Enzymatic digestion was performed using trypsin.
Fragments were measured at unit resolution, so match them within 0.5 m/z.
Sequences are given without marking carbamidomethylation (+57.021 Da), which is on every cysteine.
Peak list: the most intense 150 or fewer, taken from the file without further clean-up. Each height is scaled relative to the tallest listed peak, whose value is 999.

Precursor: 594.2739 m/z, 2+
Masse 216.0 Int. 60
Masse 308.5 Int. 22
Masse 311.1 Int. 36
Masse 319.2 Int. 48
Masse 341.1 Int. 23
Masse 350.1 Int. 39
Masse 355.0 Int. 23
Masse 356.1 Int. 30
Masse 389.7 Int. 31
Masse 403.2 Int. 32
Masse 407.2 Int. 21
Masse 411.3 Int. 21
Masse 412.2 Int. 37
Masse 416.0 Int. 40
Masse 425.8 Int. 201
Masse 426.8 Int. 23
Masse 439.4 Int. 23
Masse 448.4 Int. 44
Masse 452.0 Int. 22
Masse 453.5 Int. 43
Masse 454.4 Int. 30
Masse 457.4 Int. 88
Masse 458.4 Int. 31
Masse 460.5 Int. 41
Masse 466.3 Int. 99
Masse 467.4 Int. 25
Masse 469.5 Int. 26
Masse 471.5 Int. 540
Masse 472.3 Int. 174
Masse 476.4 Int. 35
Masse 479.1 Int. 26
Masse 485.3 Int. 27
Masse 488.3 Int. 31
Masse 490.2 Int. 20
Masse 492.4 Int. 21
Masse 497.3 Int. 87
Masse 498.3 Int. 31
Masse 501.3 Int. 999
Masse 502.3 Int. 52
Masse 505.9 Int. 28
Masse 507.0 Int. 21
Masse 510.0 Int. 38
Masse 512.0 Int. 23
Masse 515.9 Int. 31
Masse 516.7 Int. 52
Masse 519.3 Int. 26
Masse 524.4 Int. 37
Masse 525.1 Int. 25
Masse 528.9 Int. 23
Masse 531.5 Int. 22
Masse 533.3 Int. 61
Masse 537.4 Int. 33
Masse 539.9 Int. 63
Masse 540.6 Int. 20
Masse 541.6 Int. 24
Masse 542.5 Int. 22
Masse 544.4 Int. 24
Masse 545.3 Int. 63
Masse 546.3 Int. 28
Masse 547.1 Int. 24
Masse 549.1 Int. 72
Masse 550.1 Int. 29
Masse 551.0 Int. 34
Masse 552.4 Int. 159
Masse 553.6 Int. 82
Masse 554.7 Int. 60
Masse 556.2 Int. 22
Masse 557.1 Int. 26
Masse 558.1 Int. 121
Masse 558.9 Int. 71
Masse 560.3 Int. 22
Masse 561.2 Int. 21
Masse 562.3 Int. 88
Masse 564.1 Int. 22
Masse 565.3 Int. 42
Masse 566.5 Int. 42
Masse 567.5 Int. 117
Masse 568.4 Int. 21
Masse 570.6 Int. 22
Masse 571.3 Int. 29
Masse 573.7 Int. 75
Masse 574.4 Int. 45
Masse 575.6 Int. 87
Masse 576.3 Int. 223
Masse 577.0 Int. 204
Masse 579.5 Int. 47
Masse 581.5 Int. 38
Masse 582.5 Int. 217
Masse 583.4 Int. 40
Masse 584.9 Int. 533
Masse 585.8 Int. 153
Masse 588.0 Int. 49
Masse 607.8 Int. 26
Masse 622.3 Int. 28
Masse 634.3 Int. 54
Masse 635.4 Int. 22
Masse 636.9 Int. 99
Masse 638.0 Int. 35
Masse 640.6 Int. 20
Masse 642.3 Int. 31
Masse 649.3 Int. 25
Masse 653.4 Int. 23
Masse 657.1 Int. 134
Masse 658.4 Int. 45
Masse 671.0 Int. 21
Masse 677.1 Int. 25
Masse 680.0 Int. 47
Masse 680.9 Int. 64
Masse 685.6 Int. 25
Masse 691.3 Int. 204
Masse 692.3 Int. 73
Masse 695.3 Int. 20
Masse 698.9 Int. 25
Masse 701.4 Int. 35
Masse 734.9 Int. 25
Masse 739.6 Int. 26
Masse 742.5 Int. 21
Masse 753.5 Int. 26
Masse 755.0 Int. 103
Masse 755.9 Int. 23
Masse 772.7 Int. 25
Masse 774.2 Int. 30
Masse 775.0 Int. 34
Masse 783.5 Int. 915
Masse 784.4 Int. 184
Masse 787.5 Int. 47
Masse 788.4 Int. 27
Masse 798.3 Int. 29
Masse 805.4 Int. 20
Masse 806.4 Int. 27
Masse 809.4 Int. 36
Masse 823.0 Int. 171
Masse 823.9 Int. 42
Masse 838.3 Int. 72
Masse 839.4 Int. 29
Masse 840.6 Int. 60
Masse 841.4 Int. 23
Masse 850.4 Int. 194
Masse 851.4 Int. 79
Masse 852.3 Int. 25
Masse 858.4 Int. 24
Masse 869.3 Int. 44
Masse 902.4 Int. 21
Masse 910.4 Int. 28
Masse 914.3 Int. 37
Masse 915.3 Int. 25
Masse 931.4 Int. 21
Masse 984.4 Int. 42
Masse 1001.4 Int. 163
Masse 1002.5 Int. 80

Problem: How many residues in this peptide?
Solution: It contains 11 residues.

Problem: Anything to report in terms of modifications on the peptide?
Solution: Yes, as follows: oxidation on M4.

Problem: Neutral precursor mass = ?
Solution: Mass (neutral) 1186.533 Da, computed as (m/z − 1.00728) × 2.

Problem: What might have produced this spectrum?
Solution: SVYM(+15.99)GPAFDGK [99%]

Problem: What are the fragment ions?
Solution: 319.2: y3 | 350.1: b3 | 466.3: y4 | 467.4: y4 13C | 497.3: b4 | 498.3: b4 13C | 501.3: y9++ | 584.9: parent-H2O++ | 691.3: y7 | 692.3: y7 13C | 869.3: b8 | 1001.4: y9 | 1002.5: y9 13C